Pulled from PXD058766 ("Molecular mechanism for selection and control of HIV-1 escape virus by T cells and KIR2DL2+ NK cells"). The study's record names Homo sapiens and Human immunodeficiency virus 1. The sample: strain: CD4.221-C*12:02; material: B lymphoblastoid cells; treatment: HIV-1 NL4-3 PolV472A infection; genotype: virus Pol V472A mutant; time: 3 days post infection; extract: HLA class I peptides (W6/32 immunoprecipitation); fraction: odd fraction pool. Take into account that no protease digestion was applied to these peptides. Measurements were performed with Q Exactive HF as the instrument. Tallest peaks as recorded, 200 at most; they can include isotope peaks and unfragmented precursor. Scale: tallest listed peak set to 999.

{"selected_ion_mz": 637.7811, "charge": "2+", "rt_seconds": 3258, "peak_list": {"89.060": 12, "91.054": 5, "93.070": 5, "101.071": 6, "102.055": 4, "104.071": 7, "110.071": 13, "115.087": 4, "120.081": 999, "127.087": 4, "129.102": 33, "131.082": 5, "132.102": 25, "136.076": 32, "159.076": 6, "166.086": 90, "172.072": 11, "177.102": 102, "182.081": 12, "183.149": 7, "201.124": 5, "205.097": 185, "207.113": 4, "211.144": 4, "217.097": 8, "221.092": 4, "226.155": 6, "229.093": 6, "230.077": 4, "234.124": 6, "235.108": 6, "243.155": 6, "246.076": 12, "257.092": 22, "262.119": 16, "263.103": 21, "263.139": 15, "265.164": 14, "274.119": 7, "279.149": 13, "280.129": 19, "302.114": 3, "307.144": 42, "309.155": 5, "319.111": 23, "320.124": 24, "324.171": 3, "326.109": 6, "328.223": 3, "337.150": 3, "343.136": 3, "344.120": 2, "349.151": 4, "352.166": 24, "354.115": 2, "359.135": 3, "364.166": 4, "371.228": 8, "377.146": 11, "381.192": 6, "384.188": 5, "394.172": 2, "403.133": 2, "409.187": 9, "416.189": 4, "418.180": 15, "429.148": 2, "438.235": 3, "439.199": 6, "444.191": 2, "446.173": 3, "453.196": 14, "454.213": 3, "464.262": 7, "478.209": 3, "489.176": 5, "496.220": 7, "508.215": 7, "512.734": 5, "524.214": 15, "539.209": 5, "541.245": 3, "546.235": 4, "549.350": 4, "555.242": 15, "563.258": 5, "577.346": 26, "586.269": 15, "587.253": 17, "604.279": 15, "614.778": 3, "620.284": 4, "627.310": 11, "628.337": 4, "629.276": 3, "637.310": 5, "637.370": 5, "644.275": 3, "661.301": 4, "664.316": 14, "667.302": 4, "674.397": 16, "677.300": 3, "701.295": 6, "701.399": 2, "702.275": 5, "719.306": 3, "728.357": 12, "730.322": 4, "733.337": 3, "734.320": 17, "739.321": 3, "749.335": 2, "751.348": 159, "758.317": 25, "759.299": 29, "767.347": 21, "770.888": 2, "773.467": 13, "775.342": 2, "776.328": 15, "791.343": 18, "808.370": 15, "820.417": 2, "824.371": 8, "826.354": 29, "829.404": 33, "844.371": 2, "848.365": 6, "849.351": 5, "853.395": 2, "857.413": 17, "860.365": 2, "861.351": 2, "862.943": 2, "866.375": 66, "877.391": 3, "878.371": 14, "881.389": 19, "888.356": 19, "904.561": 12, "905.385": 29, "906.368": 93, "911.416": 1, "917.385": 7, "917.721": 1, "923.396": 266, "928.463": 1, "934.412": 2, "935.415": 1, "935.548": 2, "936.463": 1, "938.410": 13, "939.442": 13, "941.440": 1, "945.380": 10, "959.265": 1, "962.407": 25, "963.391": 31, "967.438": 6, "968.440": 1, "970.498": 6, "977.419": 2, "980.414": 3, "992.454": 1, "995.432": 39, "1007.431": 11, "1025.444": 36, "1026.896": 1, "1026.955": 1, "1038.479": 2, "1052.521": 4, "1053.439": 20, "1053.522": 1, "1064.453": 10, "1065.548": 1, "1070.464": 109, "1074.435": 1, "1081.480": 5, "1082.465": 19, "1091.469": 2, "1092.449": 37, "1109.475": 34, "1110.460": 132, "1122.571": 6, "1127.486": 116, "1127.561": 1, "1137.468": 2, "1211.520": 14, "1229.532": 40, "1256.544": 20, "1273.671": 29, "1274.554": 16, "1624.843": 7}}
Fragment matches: 166.086 = y1 +F | 280.129 = y2 +N | 337.150 = y3 +G | 394.172 = y4 +G | 508.215 = y6 +GG | 664.316 = y7 +R | 751.348 = y8 +S | 866.375 = y9 +D | 923.396 = y10 +G | 1070.464 = y11 +F | 1127.486 = y12 +G | 205.097 = b2 +FG | 352.166 = b3 +F | 409.187 = b4 +G | 524.214 = b5 +D | 767.347 = b7 +SR | 824.371 = b8 +G | 881.389 = b9 +G | 938.410 = b10 +G | 995.432 = b11 +G | 1109.475 = b12 +N | 555.242 = b12++ | 262.119 = y2-H2O | 263.103 = y2-NH3 | 320.124 = y3-NH3 | 377.146 = y4-NH3 | 733.337 = y8-H2O | 734.320 = y8-NH3 | 848.365 = y9-H2O | 849.351 = y9-NH3 | 905.385 = y10-H2O | 906.368 = y10-NH3 | 453.196 = y10-H2O++ | 1053.439 = y11-NH3 | 1110.460 = y12-NH3 | 749.335 = b7-H2O | 977.419 = b11-H2O | 1091.469 = b12-H2O | 1092.449 = b12-NH3 | 546.235 = b12-H2O++ | 177.102 = a2 | 324.171 = a3 | 381.192 = a4 | 496.220 = a5 | 853.395 = a9 | 967.438 = a11 | 1081.480 = a12 | 1274.554 = p | 172.072 = internal-GN | 229.093 = internal-GGN | 416.189 = internal-GDSR | 120.081 = immonium F | 968.440 = a11 M+1
Peptide candidates: {"FGFGDSRGGGGNF": 0.99}
Modifications: none
Elemental formula: C56H75N17O18
Calculated monoisotopic mass: 1273.5476 Da
Error: +0.0 ppm
Bond coverage: 12 of 12
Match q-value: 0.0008
Protein match: Heterogeneous nuclear ribonucleoproteins A2/B1 (HNRNPA2B1, P22626)